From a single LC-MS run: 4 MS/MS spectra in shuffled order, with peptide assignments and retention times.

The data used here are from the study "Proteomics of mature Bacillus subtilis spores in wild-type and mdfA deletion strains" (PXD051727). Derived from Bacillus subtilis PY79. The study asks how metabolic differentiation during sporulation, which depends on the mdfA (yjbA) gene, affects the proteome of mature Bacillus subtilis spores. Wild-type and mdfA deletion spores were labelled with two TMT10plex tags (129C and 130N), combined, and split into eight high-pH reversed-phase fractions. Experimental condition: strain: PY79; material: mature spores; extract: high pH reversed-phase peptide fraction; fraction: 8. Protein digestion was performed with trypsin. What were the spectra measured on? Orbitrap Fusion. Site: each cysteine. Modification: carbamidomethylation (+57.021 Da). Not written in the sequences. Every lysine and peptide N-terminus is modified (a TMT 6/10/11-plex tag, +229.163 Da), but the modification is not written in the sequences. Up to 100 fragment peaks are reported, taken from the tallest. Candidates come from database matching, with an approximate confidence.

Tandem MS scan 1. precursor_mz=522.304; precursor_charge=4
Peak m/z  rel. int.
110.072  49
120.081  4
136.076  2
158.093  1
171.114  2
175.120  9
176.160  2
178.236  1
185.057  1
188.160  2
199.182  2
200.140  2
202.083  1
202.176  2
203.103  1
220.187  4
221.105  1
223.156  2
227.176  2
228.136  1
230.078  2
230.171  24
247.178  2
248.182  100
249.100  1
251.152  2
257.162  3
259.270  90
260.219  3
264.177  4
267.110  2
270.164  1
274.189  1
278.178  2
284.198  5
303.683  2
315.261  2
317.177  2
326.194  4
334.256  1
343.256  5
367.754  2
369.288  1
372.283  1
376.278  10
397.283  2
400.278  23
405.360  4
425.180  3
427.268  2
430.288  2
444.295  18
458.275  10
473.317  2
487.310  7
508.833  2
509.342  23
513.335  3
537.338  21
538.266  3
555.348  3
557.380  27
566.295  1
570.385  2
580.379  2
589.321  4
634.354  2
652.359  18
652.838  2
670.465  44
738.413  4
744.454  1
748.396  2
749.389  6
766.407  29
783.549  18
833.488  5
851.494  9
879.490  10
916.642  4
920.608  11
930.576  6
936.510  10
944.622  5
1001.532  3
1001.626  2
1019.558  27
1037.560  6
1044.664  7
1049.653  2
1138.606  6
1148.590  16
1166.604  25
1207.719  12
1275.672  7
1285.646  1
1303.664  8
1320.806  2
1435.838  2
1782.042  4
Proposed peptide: LGHNN[Deamidated]IGTEHILLGLVR
Reliability: 85%
Other candidates: LGHN[Deamidated]NIGTEHILLGLVR - 15%
Too few site-determining ions to place the modification firmly.
Interpreted peaks under the best match:
110.072,immonium H
670.465,y6
766.407,b5
1019.558,b8-H2O
557.380,y5
1166.604,b9
230.171,whole tag
400.278,b2
509.342,a3
537.338,b3
783.549,y7
444.295,y4
1148.590,b9-H2O
1207.719,y11
920.608,y8
879.490,b6
936.510,b7
175.120,y1
851.494,a6
1303.664,b10
1275.672,a10
1037.560,b8
1138.606,a9
343.256,b1
284.198,internal-LLG
326.194,b4 2+
738.413,a5
257.162,y2-NH3
425.180,internal-GTEH
199.182,internal-IL-CO
1049.653,y9
230.078,internal-NN[Deamidated]
315.261,a1
1435.838,y13
427.268,y4-NH3
1320.806,y12
267.110,internal-EH
634.354,b4-NH3
171.114,internal-IG
223.156,internal-HI-CO
397.283,internal-ILLG
251.152,internal-HI
227.176,internal-IL
748.396,b5-H2O
249.100,internal-EH-H2O
372.283,a2
158.093,y1-NH3
202.083,internal-NN[Deamidated]-CO
274.189,y2
1285.646,b10-H2O
Elution time: 76.3 minutes

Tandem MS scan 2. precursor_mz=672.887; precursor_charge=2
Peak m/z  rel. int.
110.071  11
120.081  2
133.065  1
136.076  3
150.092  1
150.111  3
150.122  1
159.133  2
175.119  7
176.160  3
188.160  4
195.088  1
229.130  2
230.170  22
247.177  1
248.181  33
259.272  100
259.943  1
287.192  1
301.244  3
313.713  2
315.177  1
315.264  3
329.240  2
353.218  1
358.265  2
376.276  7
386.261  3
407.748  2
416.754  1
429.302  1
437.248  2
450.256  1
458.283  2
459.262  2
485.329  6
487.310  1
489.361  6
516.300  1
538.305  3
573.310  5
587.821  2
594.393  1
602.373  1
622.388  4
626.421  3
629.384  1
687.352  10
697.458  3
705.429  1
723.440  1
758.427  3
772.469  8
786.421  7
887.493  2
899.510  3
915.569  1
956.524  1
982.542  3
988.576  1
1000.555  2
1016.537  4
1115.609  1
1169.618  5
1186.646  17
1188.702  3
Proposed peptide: VEDNVLTVAR
Reliability: 99%
Other candidates: n/a
Interpreted peaks:
230.170,whole tag
687.352,b4
772.469,y7
786.421,b5
175.119,y1
573.310,b3
1016.537,y9
982.542,b7-H2O
899.510,b6
301.244,a1
758.427,a5
329.240,b1
1000.555,b7
229.130,y2-NH3
458.283,b2
887.493,y8
Elution time: 49.6 minutes

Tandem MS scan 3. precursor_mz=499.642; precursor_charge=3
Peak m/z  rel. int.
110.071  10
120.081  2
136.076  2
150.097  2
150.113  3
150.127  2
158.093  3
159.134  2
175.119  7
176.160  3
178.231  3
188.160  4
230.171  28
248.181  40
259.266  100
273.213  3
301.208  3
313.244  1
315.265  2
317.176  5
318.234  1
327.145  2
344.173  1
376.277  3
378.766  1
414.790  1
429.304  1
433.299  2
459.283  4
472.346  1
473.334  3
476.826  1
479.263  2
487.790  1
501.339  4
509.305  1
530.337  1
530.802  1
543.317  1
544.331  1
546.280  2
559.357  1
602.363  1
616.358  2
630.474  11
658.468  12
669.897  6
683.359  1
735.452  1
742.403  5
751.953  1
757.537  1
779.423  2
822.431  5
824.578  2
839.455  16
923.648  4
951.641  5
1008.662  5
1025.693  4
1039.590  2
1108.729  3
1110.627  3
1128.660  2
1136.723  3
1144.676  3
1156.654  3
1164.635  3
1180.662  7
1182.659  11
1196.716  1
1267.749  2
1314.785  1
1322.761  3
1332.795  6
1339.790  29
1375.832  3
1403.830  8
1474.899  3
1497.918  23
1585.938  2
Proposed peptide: AKPPVGQWR
Reliability: 99%
Other candidates: n/a
Interpreted peaks:
230.171,whole tag
839.455,y7
658.468,b2
630.474,a2
175.119,y1
742.403,y6
1008.662,b6
822.431,y7-NH3
951.641,b5
923.648,a5
1136.723,b7
301.208,b1
273.213,a1
158.093,y1-NH3
1108.729,a7
546.280,y4
1196.716,y8
344.173,y2-NH3
Elution time: 37.4 minutes

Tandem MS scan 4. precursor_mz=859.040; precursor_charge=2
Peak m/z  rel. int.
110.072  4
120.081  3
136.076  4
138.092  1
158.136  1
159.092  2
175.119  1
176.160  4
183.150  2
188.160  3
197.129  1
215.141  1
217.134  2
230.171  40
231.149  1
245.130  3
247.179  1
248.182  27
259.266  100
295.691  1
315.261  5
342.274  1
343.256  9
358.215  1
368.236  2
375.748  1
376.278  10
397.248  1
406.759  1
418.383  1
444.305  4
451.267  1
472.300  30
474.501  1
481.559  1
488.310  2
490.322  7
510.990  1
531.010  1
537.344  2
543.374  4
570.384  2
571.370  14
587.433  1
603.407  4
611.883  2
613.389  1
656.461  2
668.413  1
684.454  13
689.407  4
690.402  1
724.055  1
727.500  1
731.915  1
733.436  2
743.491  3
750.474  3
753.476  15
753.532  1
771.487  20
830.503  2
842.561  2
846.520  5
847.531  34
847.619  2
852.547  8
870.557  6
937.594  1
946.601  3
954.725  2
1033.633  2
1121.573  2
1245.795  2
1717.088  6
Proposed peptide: LEVLSVPFLNK
Reliability: 99%
Other candidates: n/a
Interpreted peaks:
230.171,whole tag
847.531,y5
472.300,b2
771.487,b5
753.476,b5-H2O
571.370,b3
684.454,b4
376.278,y1
343.256,b1
852.547,b6-H2O
490.322,y2
1717.088,p
870.557,b6
315.261,a1
543.374,a3
444.305,a2
603.407,y3
245.130,internal-PF
946.601,y6
750.474,y4
120.081,immonium F
743.491,a5
830.503,y5-NH3
842.561,a6
1033.633,y7
656.461,a4
217.134,internal-PF-CO
1245.795,y9
197.129,internal-VP
358.215,internal-PFL
397.248,internal-LSVP
Elution time: 101.5 minutes